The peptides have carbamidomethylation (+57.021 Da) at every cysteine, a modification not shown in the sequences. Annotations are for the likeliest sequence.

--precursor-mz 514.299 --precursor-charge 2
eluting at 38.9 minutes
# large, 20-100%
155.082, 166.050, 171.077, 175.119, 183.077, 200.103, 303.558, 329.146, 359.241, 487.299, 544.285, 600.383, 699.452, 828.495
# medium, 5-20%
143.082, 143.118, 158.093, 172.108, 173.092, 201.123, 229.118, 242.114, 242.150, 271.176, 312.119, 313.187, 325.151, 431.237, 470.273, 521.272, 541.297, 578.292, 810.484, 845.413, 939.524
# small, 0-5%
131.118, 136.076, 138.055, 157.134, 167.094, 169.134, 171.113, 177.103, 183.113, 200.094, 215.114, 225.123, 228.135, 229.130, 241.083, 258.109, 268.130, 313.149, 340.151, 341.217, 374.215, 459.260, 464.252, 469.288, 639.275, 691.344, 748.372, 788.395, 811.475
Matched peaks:
158.09 y1-NH3
172.11 a2
175.12 y1
183.08 b2-NH3
200.10 b2
201.12 int(EV-CO)
229.12 int(EV)
242.15 int(LQ)
258.11 int(QE)
271.18 y2-NH3
312.12 b3-NH3
313.19 int(LQA)
329.15 b3
341.22 int(VLQ)
359.24 y3
469.29 y4-H2O
470.27 y4-NH3
487.30 y4
541.30 b5
600.38 y5
699.45 y6
810.48 y7-H2O
811.48 y7-NH3
828.50 y7
939.52 y8-NH3
Best candidate: AQEVLQAIR
ID confidence: confident, 99%
Modified residues: none; Formula: C44H78N14O14; Bonds covered: 6 of 8; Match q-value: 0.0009; Protein: Sulfhydryl oxidase (QSOX1, A0A9L0S1K0); Protein positions: 440-448; Neutral mass: 1026.583 Da; Order not fixed by the main ion series: A1-Q2, A7-I8

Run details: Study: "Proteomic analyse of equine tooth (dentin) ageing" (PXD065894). Material from Equus caballus was analysed. Sample conditions: material: dentin. The peptides result from digestion with trypsin. Spectrometer: Q Exactive HF.